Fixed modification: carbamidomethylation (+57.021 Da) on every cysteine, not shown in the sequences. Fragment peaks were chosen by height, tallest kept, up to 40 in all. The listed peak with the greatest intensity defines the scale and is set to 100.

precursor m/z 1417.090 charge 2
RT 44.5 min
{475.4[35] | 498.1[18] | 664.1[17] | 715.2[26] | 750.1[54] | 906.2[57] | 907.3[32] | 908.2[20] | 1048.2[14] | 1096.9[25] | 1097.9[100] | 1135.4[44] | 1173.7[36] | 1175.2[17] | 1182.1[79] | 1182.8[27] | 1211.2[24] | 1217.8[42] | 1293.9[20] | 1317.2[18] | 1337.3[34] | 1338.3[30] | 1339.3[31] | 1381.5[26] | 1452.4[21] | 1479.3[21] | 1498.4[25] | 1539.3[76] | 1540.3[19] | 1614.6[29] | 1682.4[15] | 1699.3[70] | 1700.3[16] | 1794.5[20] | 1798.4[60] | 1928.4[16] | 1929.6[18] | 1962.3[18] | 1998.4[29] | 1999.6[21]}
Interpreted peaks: y4 at 475.4 | y6 at 750.1 | y10 at 1135.4 | y12 at 1337.3 | y13 at 1452.4 | y14 at 1539.3 | y15 at 1699.3 | y16 at 1798.4 | y18 at 1998.4 | y20^2 at 1097.9 | y22^2 at 1182.1 | y23^2 at 1217.8 | y25^2 at 1317.2 | b14 at 1381.5 | y15-NH3 at 1682.4 | b15-NH3 at 1479.3 | b18-H2O at 1794.5 | y8 or b10 at 906.2 | y12+i at 1338.3 | y14+i at 1540.3 | y15+i at 1700.3
Putative IDs:
* QAEAAPAPVAEVCSDSDNDGVCDNVDK [99%]
Modified residues: only the fixed ones
Molecular formula: C112H177N33O49S2
Cleavages seen: 13 of 26
Protein match: Outer membrane porin F (oprF, Q88L46)
Location: 182-208
Neutral mass: 2832.165 Da
Residues whose order the peaks leave open: Q1-A2, E3-A4, P6-A7, P8-V9, A10-E11, S16-D17, N18-V21, C22-D23, N24-K27

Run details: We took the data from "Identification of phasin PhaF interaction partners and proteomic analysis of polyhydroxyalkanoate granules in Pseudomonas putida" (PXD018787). Taxonomy: Pseudomonas putida KT2440. Conditions of this sample: strain: KT2440; material: PHA granules; medium: M63 nitrogen-limited minimal medium with 15 mM sodium octanoate; time: 24 hours; extract: glycerol gradient granule isolation. Digestion protease: trypsin. Instrument used: LTQ Orbitrap Velos. Fragmentation used: CID. Low-resolution MS/MS; allow 0.5 m/z on fragment masses.